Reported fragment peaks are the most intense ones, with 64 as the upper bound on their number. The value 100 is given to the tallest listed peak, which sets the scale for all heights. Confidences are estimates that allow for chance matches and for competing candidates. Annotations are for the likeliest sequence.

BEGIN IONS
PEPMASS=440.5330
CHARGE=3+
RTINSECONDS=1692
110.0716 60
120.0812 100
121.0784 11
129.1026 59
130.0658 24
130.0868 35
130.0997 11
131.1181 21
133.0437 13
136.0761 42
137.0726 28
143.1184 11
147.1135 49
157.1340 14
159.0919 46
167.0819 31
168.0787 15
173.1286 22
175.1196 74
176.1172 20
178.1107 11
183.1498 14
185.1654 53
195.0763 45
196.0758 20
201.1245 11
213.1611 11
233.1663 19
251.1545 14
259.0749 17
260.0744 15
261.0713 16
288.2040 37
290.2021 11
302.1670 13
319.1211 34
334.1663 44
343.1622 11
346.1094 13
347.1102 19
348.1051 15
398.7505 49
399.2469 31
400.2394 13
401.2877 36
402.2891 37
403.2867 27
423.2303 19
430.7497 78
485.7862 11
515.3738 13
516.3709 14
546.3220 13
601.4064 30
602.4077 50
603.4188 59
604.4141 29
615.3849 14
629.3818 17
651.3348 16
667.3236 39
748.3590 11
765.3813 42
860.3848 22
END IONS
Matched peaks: 147.1135 is y1 +K | 178.1107 is y3 2+ +HA | 860.3848 is y7 | 129.1026 is y1-H2O | 130.0868 is y1-NH3 | 201.1245 is y2-NH3 | 110.0716 is imm. H | 120.0812 is imm. F | 133.0437 is imm. C(cam) | 159.0919 is imm. W
Best hit: IC[+57.0215]WNEDFHAK (90%)
Mods: carbamidomethylation on C2
Mass error: +0.5 ppm
Matched intensity: 23%
Bonds covered: 3 of 9
Order not fixed by the main ion series: I1-W3, N4-F7, H8-A9

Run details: Organism of origin: Arabidopsis thaliana. Conditions of this sample: strain: Col-0; genotype: wild type; treatment: 15N metabolic labelling. Protease: trypsin. The peptide ions were fragmented by HCD; the mass spectrometer was Orbitrap Exploris 240.